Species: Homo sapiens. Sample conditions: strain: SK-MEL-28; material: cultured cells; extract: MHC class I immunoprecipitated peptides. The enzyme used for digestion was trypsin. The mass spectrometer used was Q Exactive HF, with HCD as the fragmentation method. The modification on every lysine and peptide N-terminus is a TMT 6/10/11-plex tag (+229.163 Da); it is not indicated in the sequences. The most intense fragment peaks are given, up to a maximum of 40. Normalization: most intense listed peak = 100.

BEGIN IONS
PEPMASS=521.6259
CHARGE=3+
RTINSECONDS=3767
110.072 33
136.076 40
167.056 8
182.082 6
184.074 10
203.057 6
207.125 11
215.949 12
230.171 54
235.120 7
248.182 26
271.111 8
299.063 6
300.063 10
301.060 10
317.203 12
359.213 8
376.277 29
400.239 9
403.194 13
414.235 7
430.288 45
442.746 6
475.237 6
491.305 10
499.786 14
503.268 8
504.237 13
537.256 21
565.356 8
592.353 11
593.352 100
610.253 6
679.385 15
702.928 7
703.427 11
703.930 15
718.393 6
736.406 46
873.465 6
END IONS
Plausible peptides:
- SIYPHGSTDK, 0.99
Mods: only the fixed ones
Elemental formula: C64[13C]8H113N15[15N]2O21
Intensity explained: 66%
Bond coverage: 9 of 9
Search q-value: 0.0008
Precursor neutral mass: 1561.856 Da
Peak labels: {"110.072": "imm. H", "136.076": "imm. Y", "207.125": "internal PH-CO", "230.171": "cleaved tag", "235.120": "internal PH", "317.203": "b1", "376.277": "y1", "414.235": "b5^2+", "430.288": "b2", "442.746": "b6^2+", "491.305": "y2", "565.356": "a3", "592.353": "y3", "593.352": "b3", "679.385": "y4", "718.393": "y5-H2O", "736.406": "y5", "873.465": "y6"}